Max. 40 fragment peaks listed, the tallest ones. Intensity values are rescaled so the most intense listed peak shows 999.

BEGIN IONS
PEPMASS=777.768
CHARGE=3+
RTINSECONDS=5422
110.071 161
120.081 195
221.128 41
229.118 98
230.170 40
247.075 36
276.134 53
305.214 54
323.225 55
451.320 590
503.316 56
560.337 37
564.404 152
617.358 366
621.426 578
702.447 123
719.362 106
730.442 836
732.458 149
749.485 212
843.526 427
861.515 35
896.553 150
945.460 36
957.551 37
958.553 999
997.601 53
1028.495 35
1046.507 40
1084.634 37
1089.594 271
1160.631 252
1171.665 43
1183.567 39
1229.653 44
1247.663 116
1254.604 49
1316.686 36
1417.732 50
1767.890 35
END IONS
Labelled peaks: 451.320 is y_1 +K(+304.21), 564.404 is y_2 +I, 621.426 is y_3 +G, 749.485 is y_4 +Q, 896.553 is y_5 +F, 997.601 is y_6 +T, 1084.634 is y_7 +S, 1171.665 is y_8 +S, 503.316 is b_2 +(+304.21)-PT, 560.337 is b_3 +G, 617.358 is b_4 +G, 730.442 is b_5 +I, 843.526 is b_6 +I, 958.553 is b_7 +D, 1089.594 is b_8 +M, 1160.631 is b_9 +A, 1247.663 is b_10 +S, 1767.890 is b_15, 732.458 is y_4-NH3, 1229.653 is b_10-H2O, 1316.686 is b_11-H2O, 1417.732 is b_12-H2O, 702.447 is a_5, 229.118 is internal ID, 247.075 is internal DM, 276.134 is internal FQ, 120.081 is Imm-F, 305.214 is whole tag
Proposed peptide: (+304.21)-PTGGIIDMASSTFQGIK(+304.21) (99%)
Bonds covered: 15 of 16
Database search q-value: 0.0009
Measured neutral mass: 2330.282 Da
Order not fixed by the main ion series: P1-T2

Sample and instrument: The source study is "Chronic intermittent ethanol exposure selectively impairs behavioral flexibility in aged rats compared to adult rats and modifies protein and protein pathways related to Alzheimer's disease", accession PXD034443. Material from Rattus norvegicus was analysed. Sample details: material: hippocampus; time: aged (70 weeks old at start); tmt mix: ethanol gavage and water gavage rats; fraction: 15. Digestion: trypsin. Instrument = Q Exactive HF.